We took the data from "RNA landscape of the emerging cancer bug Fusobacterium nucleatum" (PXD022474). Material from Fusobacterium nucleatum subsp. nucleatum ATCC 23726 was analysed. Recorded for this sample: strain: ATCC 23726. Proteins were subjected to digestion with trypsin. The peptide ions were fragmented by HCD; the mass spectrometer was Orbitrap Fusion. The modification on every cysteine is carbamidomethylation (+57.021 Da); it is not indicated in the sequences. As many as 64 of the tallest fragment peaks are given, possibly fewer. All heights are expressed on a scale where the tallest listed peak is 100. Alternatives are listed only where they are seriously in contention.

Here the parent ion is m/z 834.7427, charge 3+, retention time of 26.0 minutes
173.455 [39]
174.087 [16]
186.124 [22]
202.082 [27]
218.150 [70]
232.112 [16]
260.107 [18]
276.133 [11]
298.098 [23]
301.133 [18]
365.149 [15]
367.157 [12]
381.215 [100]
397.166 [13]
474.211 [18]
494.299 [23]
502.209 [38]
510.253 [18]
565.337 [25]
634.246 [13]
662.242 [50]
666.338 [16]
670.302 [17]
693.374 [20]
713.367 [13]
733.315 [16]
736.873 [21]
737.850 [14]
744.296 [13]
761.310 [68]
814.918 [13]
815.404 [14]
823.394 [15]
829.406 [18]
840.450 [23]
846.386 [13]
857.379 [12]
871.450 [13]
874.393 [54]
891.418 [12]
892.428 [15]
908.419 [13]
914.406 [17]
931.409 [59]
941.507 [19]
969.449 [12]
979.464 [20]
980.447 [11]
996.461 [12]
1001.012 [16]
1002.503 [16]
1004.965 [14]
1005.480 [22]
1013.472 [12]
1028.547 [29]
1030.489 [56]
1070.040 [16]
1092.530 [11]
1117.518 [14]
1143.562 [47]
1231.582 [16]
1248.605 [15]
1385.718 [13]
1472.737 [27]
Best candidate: NSYHCVIGVSGGKDSTFQAIYAK (99%)
Formula: C110H168N30O35S; Monoisotopic mass: 2501.2009 Da; Intensity explained: 74%; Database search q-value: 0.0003; From protein: N-acetyl sugar amidotransferase (HMPREF0397_1941, D5RFF6); Residues: 58-80; Stretches of unproven order: N1-S2, G11-K13, F17-Q18, A22-K23
Identified fragments: [(174.09, "a2"), (186.12, "internal-GK"), (202.08, "b2"), (218.15, "y2"), (232.11, "internal-CV-CO"), (260.11, "internal-CV"), (276.13, "internal-FQ"), (298.10, "internal-HC"), (301.13, "internal-YH"), (365.15, "b3"), (381.22, "y3"), (397.17, "internal-HCV"), (474.21, "a4"), (494.30, "y4"), (502.21, "b4"), (510.25, "internal-HCVI"), (565.34, "y5"), (634.25, "a5"), (662.24, "b5"), (713.37, "y20^3"), (733.32, "a6"), (736.87, "y14^2"), (737.85, "b14^2"), (761.31, "b6"), (814.92, "y16^2"), (840.45, "y7"), (871.45, "y17^2"), (874.39, "b7"), (931.41, "b8"), (941.51, "y8"), (969.45, "b18^2"), (996.46, "b19-NH3^2"), (1001.01, "y19^2"), (1004.97, "b19^2"), (1028.55, "y9"), (1030.49, "b9"), (1117.52, "b10"), (1143.56, "y10"), (1385.72, "y13"), (1472.74, "y14")]